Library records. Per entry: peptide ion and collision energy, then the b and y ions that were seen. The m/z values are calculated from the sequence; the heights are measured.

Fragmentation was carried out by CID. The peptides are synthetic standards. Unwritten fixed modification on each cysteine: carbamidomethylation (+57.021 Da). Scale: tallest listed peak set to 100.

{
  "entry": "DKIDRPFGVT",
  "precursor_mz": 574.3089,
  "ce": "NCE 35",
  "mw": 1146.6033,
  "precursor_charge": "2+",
  "peaks": [[244.129, 6, "b2"], [314.674, 2, "b5++"], [357.213, 8, "b3"], [423.224, 1, "y4"], [436.735, 5, "b7++"], [465.246, 4, "b8++"], [472.240, 15, "b4"], [514.780, 100, "b9++"], [516.795, 19, "y9++"], [520.277, 6, "y5"], [628.341, 11, "b5"], [676.378, 19, "y6"], [725.394, 2, "b6"], [791.405, 36, "y7"], [872.462, 4, "b7"], [904.489, 39, "y8"], [929.484, 4, "b8"], [1028.552, 7, "b9"]]
}

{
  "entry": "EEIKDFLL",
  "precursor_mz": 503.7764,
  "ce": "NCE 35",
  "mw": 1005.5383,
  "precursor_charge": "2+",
  "peaks": [[245.186, 69, "y2"], [259.092, 19, "b2"], [372.177, 12, "b3"], [374.734, 19, "y6++"], [392.254, 12, "y3"], [438.229, 31, "b7++"], [635.376, 100, "y5"], [748.460, 38, "y6"], [875.451, 62, "b7"]]
}

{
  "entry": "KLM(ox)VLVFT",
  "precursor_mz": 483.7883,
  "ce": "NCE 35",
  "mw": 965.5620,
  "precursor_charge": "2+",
  "peaks": [[267.134, 52, "y2"], [350.725, 3, "b6++"], [366.202, 6, "y3"], [389.222, 5, "b3"], [424.259, 100, "b7++"], [601.374, 14, "b5"], [700.443, 75, "b6"], [847.511, 25, "b7"]]
}

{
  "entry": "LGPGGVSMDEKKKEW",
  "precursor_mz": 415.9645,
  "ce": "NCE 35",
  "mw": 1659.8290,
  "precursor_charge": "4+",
  "peaks": [[171.113, 5, "b2"], [359.716, 6, "y5++"], [365.183, 3, "y8+++"], [382.208, 22, "b5"], [394.194, 40, "y9+++"], [424.237, 3, "y6++"], [427.217, 2, "y10+++"], [465.231, 1, "y12+++"], [481.277, 14, "b6"], [497.582, 100, "y13+++"], [516.589, 42, "y14+++"], [547.271, 15, "y8++"], [590.330, 58, "y4"], [697.343, 3, "y12++"]]
}

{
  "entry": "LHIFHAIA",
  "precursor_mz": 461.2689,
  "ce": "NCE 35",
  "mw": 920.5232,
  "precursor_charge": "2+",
  "peaks": [[203.139, 6, "y2"], [251.150, 22, "b2"], [324.684, 9, "b5++"], [360.203, 63, "b6++"], [364.234, 8, "b3"], [404.727, 15, "y7++"], [411.235, 3, "y4"], [416.745, 100, "b7++"], [558.303, 7, "y5"], [648.362, 6, "b5"], [671.388, 22, "y6"], [719.399, 25, "b6"], [832.483, 1, "b7"]]
}

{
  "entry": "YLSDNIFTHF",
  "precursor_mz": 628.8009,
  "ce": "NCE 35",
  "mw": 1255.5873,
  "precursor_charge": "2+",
  "peaks": [[277.155, 22, "b2"], [303.145, 4, "y2"], [364.187, 3, "b3"], [404.193, 6, "y3"], [479.214, 4, "b4"], [490.727, 2, "y8++"], [546.261, 8, "b9++"], [547.269, 4, "y9++"], [551.261, 33, "y4"], [593.257, 3, "b5"], [664.345, 6, "y5"], [706.341, 8, "b6"], [778.388, 7, "y6"], [853.409, 2, "b7"], [893.415, 8, "y7"], [980.447, 100, "y8"], [1093.531, 3, "y9"]]
}

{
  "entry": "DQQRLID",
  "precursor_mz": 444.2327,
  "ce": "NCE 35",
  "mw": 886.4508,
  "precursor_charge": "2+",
  "peaks": [[134.045, 3, "y1"], [244.093, 9, "b2"], [247.129, 9, "y2"], [321.172, 18, "b5++"], [322.690, 2, "y5++"], [360.213, 9, "y3"], [372.151, 3, "b3"], [377.714, 100, "b6++"], [386.719, 5, "y6++"], [516.314, 14, "y4"], [528.253, 6, "b4"], [641.337, 40, "b5"], [644.373, 18, "y5"], [754.421, 19, "b6"]]
}

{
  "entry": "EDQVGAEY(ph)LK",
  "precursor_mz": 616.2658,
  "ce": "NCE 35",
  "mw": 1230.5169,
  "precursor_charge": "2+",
  "peaks": [[260.197, 3, "y2"], [373.135, 9, "b3"], [472.204, 11, "b4"], [494.231, 7, "y8++"], [503.227, 11, "y3"], [529.225, 3, "b5"], [600.262, 3, "b6"], [632.269, 21, "y4"], [703.306, 13, "y5"], [729.305, 2, "b7"], [760.328, 100, "y6"], [859.396, 20, "y7"], [972.335, 1, "b8"], [987.455, 1, "y8"], [1085.419, 2, "b9"]]
}

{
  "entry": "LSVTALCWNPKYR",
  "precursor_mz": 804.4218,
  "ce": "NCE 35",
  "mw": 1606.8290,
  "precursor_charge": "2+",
  "peaks": [[300.192, 2, "b3"], [338.182, 14, "y2"], [401.239, 5, "b4"], [432.230, 3, "y6++"], [466.277, 3, "y3"], [472.277, 7, "b5"], [512.245, 5, "y7++"], [563.330, 73, "y4"], [568.787, 6, "y8++"], [585.361, 5, "b6"], [604.306, 16, "y9++"], [635.834, 4, "b11++"], [654.830, 30, "y10++"], [677.373, 41, "y5"], [704.364, 36, "y11++"], [717.366, 6, "b12++"], [745.391, 6, "b7"], [747.880, 17, "y12++"], [863.452, 52, "y6"], [931.471, 2, "b8"], [1023.483, 100, "y7"], [1045.514, 15, "b9"], [1136.567, 58, "y8"], [1142.566, 2, "b10"], [1207.604, 23, "y9"], [1270.661, 3, "b11"], [1308.652, 11, "y10"], [1433.725, 8, "b12"]]
}

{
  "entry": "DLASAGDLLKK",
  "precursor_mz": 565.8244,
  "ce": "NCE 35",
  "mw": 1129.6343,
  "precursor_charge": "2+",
  "peaks": [[229.118, 38, "b2"], [275.208, 6, "y2"], [300.155, 18, "b3"], [372.734, 3, "y7++"], [387.187, 9, "b4"], [388.292, 6, "y3"], [416.250, 18, "y8++"], [451.769, 100, "y9++"], [458.225, 4, "b5"], [492.772, 5, "b10++"], [501.376, 23, "y4"], [508.311, 50, "y10++"], [515.246, 2, "b6"], [616.403, 5, "y5"], [630.273, 7, "b7"], [673.424, 62, "y6"], [743.357, 11, "b8"], [744.461, 48, "y7"], [831.493, 96, "y8"], [856.441, 11, "b9"], [902.531, 64, "y9"], [984.536, 3, "b10"]]
}

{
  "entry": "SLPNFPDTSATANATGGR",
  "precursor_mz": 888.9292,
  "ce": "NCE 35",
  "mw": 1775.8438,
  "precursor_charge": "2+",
  "peaks": [[559.287, 4, "b5"], [575.290, 2, "y6"], [646.327, 1, "y7"], [683.323, 2, "y14++"], [747.374, 2, "y8"], [788.871, 100, "y16++"], [818.411, 2, "y9"], [905.444, 2, "y10"], [1006.491, 2, "y11"], [1218.571, 25, "y13"], [1365.639, 2, "y14"]]
}